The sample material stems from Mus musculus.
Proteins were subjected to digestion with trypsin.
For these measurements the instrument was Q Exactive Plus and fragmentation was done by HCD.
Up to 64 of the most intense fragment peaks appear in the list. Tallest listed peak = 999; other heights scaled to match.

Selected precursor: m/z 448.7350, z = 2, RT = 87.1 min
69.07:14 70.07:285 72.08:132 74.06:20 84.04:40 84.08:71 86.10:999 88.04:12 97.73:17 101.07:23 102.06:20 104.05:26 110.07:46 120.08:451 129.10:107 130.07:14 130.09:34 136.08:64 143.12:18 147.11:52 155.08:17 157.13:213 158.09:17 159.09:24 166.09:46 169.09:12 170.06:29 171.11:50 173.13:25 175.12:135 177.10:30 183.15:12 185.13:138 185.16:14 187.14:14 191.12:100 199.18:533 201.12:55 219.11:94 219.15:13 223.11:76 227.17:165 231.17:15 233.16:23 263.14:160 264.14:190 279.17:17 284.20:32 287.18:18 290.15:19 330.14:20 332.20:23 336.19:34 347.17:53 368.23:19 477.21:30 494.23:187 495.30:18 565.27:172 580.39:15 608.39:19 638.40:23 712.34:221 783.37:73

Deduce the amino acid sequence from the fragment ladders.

The neutral mass of the precursor (m/z 448.7350, 2+) is 895.455 Da.

y series read C-terminus first; origin at water plus a proton (19.018):
y1 175.12: +156.10 = R
y2 290.15: +115.03 = D
y3 347.17: +57.02 = G
y4 494.23: +147.06 = F
y5 565.27: +71.04 = A
y6 712.34: +147.07 = F
y7 783.37: +71.03 = A
From the end of the y ladder to the whole peptide (MH+): 113.09 = L/I

b-ion ladder, read starting at the N-terminus, from a single proton (1.007):
b2 185.13: +184.12 = maybe A + L/I; order not shown
b3 332.20: +147.07 = F

So the match is LAFAFGDR, and its mass works out to 895.455 Da. Telling L from I takes more than these masses.

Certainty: secure, 99%
Fragment annotation: 86.10: imm L/I, 120.08: imm F, 712.34: y6, 157.13: a2, 494.23: y4, 565.27: y5, 185.13: b2, 175.12: y1, 191.12: internal AF-CO, 219.11: internal AF, 783.37: y7, 347.17: y3, 477.21: y4-NH3, 332.20: b3, 330.14: y3-NH3, 290.15: y2, 158.09: y1-NH3, 88.04: imm D